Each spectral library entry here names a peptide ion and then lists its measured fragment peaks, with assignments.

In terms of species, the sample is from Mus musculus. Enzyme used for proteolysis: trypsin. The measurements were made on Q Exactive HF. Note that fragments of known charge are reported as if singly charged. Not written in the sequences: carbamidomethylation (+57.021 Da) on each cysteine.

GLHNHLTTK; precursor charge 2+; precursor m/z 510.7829
74.060: 144 = immonium T; 74.648: 52; 75.910: 47; 84.044: 68
84.080: 402 = immonium K-NH3; 86.096: 280 = immonium L/I; 90.055: 160; 101.070: 57
104.270: 49; 110.071: 999 = immonium H; 120.080: 114; 129.102: 437 = y1-H2O
130.086: 248 = y1-NH3; 136.076: 69; 143.118: 363 = a2; 147.076: 218
147.112: 280 = y1; 155.926: 54; 178.052: 281; 180.049: 78
210.025: 122; 212.021: 66; 229.130: 58; 230.128: 64
230.150: 106 = y2-H2O; 231.112: 69; 233.077: 377; 248.159: 146 = y2
252.108: 227 = internal-HN; 279.106: 60; 290.161: 151 = b3-H2O; 301.142: 84
308.170: 102 = b3; 315.619: 60; 349.208: 142 = y3; 365.192: 82 = internal-LHN
407.717: 69; 408.210: 209; 417.220: 109 = y7-NH3 2+; 462.293: 88 = y4
468.543: 55; 548.260: 52; 713.394: 137 = y6; 744.334: 65
850.449: 279 = y7
Conf.: confident, 99%

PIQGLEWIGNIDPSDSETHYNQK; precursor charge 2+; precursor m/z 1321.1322
183.149: 201 = a2; 211.143: 82 = b2; 242.149: 29 = internal-IQ; 258.144: 31 = y2-NH3
282.142: 43; 299.170: 86 = internal-IQG; 327.163: 44; 339.202: 260 = b3
389.211: 67 = y3; 396.222: 197 = b4; 411.188: 38; 428.213: 52 = internal-QGLE
481.313: 154 = a5; 486.233: 43 = internal-GLEW; 509.305: 122 = b5; 516.209: 38
535.248: 30 = y4-NH3; 552.277: 97 = y4; 593.332: 42; 597.268: 100
614.298: 51; 621.329: 35 = b6-NH3; 623.557: 30; 638.349: 191 = b6
689.335: 161 = y5; 695.347: 44; 754.298: 39; 790.381: 111 = y6
796.427: 65 = a7; 824.430: 255 = b7; 917.356: 54; 937.510: 101 = b8
1006.453: 195 = y8; 1032.406: 60; 1108.560: 42 = b10; 1180.448: 37
1266.545: 44; 1271.525: 39; 1287.543: 168 = y11-H2O; 1305.565: 999 = y11
1336.675: 48 = b12; 1420.584: 142 = y12; 1687.728: 43 = y15-NH3; 1688.688: 45
1704.726: 279 = y15; 1802.842: 39; 1817.834: 118 = y16; 2004.909: 51
Conf.: confident, 99%

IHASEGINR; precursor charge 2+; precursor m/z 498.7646
70.065: 361; 72.080: 79; 74.060: 165; 84.044: 90 = immonium E-H2O
84.080: 139; 86.096: 337 = immonium L/I; 101.070: 95; 102.055: 81 = immonium E
110.071: 999 = immonium H; 112.086: 76 = immonium R-NH3; 115.086: 59; 120.080: 443
129.102: 116; 130.087: 69; 136.075: 78; 136.087: 51
138.065: 79; 147.112: 97; 158.092: 62 = y1-NH3; 166.060: 526
167.092: 64; 172.132: 199; 173.128: 59; 175.118: 367 = y1
178.052: 78; 178.132: 77; 181.108: 77; 182.080: 58
185.091: 56; 185.164: 53; 198.160: 161; 209.103: 171
210.024: 110; 223.154: 279 = a2; 234.122: 290; 238.948: 112
238.984: 56; 240.963: 56; 242.149: 447; 249.121: 109
251.149: 638 = b2; 297.027: 184; 322.186: 152 = b3; 328.160: 59
341.216: 218; 344.989: 144; 366.107: 108; 370.970: 308
378.190: 94; 383.681: 107; 394.102: 70; 401.049: 172
423.196: 52; 439.300: 366; 440.717: 76; 459.264: 147 = y4
481.256: 82; 481.322: 845; 518.255: 82; 602.324: 90
655.312: 96; 675.337: 279 = y6; 746.372: 571 = y7; 883.433: 770 = y8
Conf.: confident, 99%

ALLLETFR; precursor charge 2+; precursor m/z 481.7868
70.065: 154; 72.081: 103; 74.060: 50 = immonium T; 84.044: 39 = immonium E-H2O
84.081: 32; 85.010: 64; 86.096: 999 = immonium L/I; 87.044: 92
87.055: 24; 89.060: 143; 92.016: 41; 110.071: 59
115.021: 29; 115.086: 339; 118.998: 31; 120.081: 84 = immonium F
129.055: 29; 129.102: 45; 130.065: 38; 130.086: 24
133.086: 72; 134.993: 30; 136.076: 25; 143.081: 157
147.113: 48; 150.970: 70; 157.133: 408 = a2; 159.091: 70
160.043: 39; 173.128: 26; 175.119: 47 = y1; 178.053: 246
182.080: 62; 183.113: 56; 185.092: 36; 185.128: 219 = b2
199.087: 33; 199.181: 101; 201.123: 73; 203.019: 22
210.026: 65; 219.135: 28; 229.118: 32; 258.144: 24
260.002: 260; 298.211: 40 = b3; 302.967: 33; 351.161: 26
407.196: 24; 423.236: 63 = y3; 428.178: 26; 446.706: 22
508.239: 46; 552.276: 140 = y4; 572.233: 24; 585.732: 24
594.736: 60; 598.247: 33; 607.250: 62; 607.737: 37
630.257: 27; 642.769: 30; 665.360: 180 = y5; 778.433: 41
Conf.: confident, 98%